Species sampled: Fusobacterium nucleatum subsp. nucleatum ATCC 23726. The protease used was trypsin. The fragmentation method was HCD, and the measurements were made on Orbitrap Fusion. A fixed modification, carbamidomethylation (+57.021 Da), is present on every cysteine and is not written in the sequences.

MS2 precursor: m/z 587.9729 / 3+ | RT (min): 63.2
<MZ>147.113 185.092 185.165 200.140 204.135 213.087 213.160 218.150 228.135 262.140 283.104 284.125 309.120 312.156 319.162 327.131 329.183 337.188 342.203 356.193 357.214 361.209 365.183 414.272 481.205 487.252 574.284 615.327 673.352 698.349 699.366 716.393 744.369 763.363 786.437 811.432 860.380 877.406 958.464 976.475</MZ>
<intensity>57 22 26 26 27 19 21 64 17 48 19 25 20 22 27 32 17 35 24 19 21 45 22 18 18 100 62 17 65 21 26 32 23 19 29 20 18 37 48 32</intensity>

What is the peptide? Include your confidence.
KIDYNENVIVSPADGK [firm, 99%]

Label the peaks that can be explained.
147.113 (y1+), 185.092 (int SP), 185.165 (int VI-CO), 204.135 (y2+), 213.160 (int VI), 284.125 (int PAD), 319.162 (y3+), 357.214 (b3+), 487.252 (y5+), 574.284 (y6+), 673.352 (y7+), 763.363 (b6+), 786.437 (y8+), 860.380 (b7-NH3+), 877.406 (b7+), 958.464 (b8-H2O+), 976.475 (b8+)

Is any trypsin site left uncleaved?
The missed-cleavage count is 1, with no cut after K1.

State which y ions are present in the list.
y1, y2, y3, y5, y6, y7 and y8.